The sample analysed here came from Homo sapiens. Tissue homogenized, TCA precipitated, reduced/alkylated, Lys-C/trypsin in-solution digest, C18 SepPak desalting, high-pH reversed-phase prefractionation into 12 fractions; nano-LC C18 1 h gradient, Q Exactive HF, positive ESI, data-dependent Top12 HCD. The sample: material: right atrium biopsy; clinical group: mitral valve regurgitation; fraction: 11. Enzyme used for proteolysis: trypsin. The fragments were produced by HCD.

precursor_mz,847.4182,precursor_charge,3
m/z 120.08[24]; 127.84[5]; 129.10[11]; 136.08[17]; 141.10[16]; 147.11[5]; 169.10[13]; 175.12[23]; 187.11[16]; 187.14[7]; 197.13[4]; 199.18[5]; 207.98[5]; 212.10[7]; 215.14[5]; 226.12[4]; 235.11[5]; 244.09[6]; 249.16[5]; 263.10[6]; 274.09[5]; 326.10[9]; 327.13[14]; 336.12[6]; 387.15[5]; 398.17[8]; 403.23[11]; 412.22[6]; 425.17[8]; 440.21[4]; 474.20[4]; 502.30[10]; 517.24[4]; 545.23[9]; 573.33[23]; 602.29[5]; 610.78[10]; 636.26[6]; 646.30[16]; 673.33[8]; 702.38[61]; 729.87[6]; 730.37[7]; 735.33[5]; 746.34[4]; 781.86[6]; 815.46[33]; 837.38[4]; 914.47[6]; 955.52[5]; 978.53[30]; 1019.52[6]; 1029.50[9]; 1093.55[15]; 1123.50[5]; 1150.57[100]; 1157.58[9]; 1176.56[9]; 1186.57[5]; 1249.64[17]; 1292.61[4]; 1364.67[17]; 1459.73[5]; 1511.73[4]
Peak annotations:
- y1+, 175.12
- y3+, 403.23
- y4+, 502.30
- y5+, 573.33
- y6+, 702.38
- y7+, 815.46
- y8+, 978.53
- y9+, 1093.55
- y10+, 1150.57
- y11+, 1249.64
- y12+, 1364.67
- y13+, 1511.73
- y20++, 1186.57
- b2+, 169.10
- b4+, 398.17
- b5+, 545.23
- b6+, 673.33
- b8+, 914.47
- b9+, 1029.50
- b10+, 1176.56
- b11++, 646.30
- b14++, 781.86
- a2+, 141.10
- a5+, 517.24
- PN internal, 212.10
- DF-CO internal, 235.11
- QD internal, 244.09
- DF internal, 263.10
- PND internal, 327.13
- GDY internal, 336.12
- N(deam)VGD internal, 387.15
- PNDF internal, 474.20
- imm(F), 120.08
- imm(Y), 136.08
Match: APNDFKLQDFN(deam)VGDYIEAVLDR (0.99)
Formula: C114H170N28O38; Precursor error: +3.8 ppm; Protein: Glycogen phosphorylase, brain form (PYGB, P11216); Taxon: Homo sapiens; Observed mass: 2539.233 Da